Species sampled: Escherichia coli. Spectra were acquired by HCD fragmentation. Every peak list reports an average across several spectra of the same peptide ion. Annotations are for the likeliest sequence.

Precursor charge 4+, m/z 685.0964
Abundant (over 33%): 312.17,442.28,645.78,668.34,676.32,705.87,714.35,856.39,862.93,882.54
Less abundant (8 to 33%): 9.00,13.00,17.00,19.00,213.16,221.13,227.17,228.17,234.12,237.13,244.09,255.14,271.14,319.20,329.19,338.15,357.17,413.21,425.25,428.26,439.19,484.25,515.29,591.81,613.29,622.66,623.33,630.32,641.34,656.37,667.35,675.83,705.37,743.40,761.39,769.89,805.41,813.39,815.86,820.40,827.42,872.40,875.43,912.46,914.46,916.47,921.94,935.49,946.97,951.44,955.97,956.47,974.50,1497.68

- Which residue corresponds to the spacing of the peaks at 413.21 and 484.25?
  The spacing of 71.04 matches alanine (A), whose residue mass is 71.04.

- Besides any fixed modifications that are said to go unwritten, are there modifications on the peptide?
  No, nothing to report.

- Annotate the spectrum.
  413.21 y4, 484.25 y5, 613.29 y6, 714.35 y7, 827.42 y8, 914.46 y9, 228.17 b2, 591.81 b10^2, 641.34 b11^2, 705.87 b12^2, 769.89 b13^2, 805.41 b14^2, 862.93 b15^2, 912.46 b16^2, 955.97 b17^2, 946.97 b17-H2O^2, 338.15 int(EAH), 357.17 int(VEQ), 439.19 int(TEAH), 956.47 b17^2 13C

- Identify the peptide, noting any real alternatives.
  VKESLEQRPDVEQADVSITEAHVTG [almost certain, 99%]

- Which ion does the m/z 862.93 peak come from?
  The ion b15^2 accounts for m/z 862.93: the first 15 residues (VKESLEQRPDVEQAD), charge 2+.

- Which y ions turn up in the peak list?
  y4, y5, y6, y7, y8 and y9.

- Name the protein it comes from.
  Copper-exporting P-type ATPase (copA, Q59385), residues 21 to 45.